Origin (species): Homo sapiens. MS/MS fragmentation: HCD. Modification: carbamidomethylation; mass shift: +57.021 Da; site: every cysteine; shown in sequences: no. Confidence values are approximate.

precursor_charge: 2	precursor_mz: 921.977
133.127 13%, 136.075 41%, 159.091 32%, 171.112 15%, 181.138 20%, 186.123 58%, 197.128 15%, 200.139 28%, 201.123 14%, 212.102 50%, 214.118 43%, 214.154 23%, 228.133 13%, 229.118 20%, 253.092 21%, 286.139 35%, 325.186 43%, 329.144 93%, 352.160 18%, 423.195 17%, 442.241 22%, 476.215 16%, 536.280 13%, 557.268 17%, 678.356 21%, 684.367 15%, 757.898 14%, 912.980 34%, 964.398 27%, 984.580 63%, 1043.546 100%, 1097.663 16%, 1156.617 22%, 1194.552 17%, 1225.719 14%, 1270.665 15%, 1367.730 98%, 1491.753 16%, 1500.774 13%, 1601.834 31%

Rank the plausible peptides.
(+43.01)-GLDFPNLPYLIDGTHK [near certain]

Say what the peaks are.
1043.546 [y9], 1367.730 [y12], 329.144 [b3], 186.123 [a2], 212.102 [internal PN], 214.118 [b2], 325.186 [internal PNL], 136.075 [Y immonium], 286.139 [internal IDG], 912.980 [prec-H2O++], 200.139 [internal NL-CO], 1156.617 [y10], 442.241 [y4], 229.118 [internal LD], 557.268 [y5], 476.215 [b4], 1270.665 [y11], 684.367 [y12++], 201.123 [internal LD-CO], 757.898 [y13++], 228.133 [internal NL]

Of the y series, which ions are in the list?
y4, y5, y9, y10, y11, y12 and y13.

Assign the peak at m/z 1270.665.
The ion y11 accounts for m/z 1270.665: the last 11 residues (NLPYLIDGTHK), charge 1+.

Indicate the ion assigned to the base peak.
m/z 1043.546 is assigned as y9, that is, the last 9 residues (PYLIDGTHK), charge 1+.

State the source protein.
Glutathione S-transferase Mu 2 (GSTM2, P28161), residues 54 to 69.